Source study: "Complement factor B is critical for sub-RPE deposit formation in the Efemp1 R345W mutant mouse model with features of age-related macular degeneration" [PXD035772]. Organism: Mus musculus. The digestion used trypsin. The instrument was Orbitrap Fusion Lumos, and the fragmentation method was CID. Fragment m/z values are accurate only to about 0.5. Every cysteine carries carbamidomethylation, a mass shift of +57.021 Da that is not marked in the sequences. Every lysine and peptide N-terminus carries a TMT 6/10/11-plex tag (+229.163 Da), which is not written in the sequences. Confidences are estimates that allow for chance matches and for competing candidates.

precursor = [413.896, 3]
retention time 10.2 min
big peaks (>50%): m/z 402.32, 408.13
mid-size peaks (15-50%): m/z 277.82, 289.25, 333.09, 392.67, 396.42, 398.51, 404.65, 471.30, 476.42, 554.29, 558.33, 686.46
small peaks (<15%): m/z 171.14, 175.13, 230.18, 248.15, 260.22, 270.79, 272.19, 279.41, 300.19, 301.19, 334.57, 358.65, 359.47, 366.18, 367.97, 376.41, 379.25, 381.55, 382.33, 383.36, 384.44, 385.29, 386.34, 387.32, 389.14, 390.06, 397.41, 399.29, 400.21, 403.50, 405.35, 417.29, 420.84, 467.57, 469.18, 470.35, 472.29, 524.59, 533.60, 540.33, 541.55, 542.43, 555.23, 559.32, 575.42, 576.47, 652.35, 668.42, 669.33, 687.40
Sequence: ALGSQHQNR
Certainty: firm
Other contenders: nothing close
Mods: only the fixed ones | Molecular formula: C48[13C]4H87N18[15N]O16 | Calculated monoisotopic mass: 1238.6683 Da | Cleavages seen: 7 of 8 | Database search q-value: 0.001 | Protein's organism: Mus musculus | Residues the ladder does not order: L2-G3
Peak labels: 408.13 [parent-18^3], 554.29 [y4], 277.82 [y4^2], 686.46 [b5], 471.30 [b3], 558.33 [b4], 476.42 [b7^2], 289.25 [y2], 533.60 [b8^2], 301.19 [b1], 687.40 [b5+i], 555.23 [y4+i], 175.13 [y1], 540.33 [b4-18], 668.42 [b5-18], 386.34 [a2], 417.29 [y3], 472.29 [b3+i], 559.32 [b4+i]